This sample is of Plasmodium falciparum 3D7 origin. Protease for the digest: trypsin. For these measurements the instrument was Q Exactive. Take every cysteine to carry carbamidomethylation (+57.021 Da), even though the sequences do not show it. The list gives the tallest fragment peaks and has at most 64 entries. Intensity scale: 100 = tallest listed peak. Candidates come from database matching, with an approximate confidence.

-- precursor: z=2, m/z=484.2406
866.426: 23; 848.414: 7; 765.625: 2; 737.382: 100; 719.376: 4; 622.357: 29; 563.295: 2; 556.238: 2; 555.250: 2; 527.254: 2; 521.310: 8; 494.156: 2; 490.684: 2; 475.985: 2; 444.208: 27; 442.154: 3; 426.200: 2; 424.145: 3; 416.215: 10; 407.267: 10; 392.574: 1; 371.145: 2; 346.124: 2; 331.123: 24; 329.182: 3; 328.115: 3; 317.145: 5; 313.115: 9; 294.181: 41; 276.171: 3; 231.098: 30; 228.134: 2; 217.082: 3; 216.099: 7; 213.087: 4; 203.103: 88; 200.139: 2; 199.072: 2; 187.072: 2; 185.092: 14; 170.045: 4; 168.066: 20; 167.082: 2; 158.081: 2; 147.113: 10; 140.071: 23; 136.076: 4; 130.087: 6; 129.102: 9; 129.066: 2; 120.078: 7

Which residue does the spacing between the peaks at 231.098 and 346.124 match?
The gap amounts to 115.026; the matching residue is aspartate (D) at residue mass 115.027.

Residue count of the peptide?
Length: 8 residues.

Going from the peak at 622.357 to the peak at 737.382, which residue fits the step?
A gap of 115.025 fits aspartate (D), residue mass 115.027.

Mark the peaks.
147.113,y1 +K
294.181,y2 +F
407.267,y3 +I
521.310,y4 +N
622.357,y5 +T
737.382,y6 +D
866.426,y7 +E
231.098,b2 +TE
346.124,b3 +D
129.102,y1-H2O
130.087,y1-NH3
276.171,y2-H2O
719.376,y6-H2O
848.414,y7-H2O
213.087,b2-H2O
328.115,b3-H2O
203.103,a2
199.072,int(DT-H2O)
200.139,int(NI-CO)
216.099,int(TN)
217.082,int(DT)
228.134,int(NI)
313.115,int(DTN-H2O)
329.182,int(TNI)
331.123,int(DTN)
444.208,int(DTNI)

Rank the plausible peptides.
TEDTNIFK 0.99

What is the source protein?
Copper transport protein (PF3D7_1439000, Q8IL79), residues 147 to 154.

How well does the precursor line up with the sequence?
The calculated m/z comes out at 484.2402, for an error of +0.8 ppm.